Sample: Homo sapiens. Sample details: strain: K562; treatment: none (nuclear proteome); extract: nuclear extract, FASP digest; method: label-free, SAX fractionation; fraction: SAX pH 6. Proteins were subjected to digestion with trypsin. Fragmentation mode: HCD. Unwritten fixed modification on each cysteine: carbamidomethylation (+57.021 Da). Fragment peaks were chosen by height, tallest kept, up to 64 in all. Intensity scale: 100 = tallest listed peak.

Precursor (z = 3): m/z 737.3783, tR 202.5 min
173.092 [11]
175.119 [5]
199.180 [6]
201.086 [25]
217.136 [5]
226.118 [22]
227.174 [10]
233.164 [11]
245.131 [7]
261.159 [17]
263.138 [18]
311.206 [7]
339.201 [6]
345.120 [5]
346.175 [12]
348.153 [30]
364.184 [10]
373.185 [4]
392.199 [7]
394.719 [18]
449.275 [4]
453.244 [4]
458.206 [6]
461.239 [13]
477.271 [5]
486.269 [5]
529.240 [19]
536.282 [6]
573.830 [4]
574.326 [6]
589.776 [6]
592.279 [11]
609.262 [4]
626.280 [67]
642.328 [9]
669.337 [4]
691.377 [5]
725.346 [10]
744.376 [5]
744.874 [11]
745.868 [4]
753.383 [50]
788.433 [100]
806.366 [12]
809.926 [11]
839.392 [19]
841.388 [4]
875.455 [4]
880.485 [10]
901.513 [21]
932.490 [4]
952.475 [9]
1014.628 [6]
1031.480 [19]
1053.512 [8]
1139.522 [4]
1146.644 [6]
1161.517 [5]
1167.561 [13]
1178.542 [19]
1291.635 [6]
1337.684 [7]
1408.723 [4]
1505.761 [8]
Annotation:
y5: 626.280
y14^2+: 753.383
b3: 348.153
b2: 201.086
int. PAG: 226.118
y7: 839.392
int. FL: 261.159
b4: 461.239
y10: 1167.561
b5: 592.279
int. FL-CO: 233.164
a2: 173.092
y14-NH3^2+: 744.874
y15^2+: 809.926
y6: 725.346
y8: 952.475
y14: 1505.761
y9: 1053.512
int. FLM: 392.199
int. LM: 245.131
y12: 1337.684
int. IPAG: 339.201
int. LM-CO: 217.136
y1: 175.119
y14-H2O^2+: 744.376
y13: 1408.723
y16^2+: 875.455
y5-NH3: 609.262
y12^2+: 669.337
int. PAGLN: 453.244
Candidate: AEFLMIPAGLNTLNVPGCHR
Estimated probability: 0.99
Molecular formula: C97H156N28O27S2; Calculated monoisotopic mass: 2209.1136 Da; Matched intensity: 52%; Bond coverage: 14 of 19; Neutral mass: 2209.113 Da; Order taken from the database: A1-E2, G9-L10, P16-H19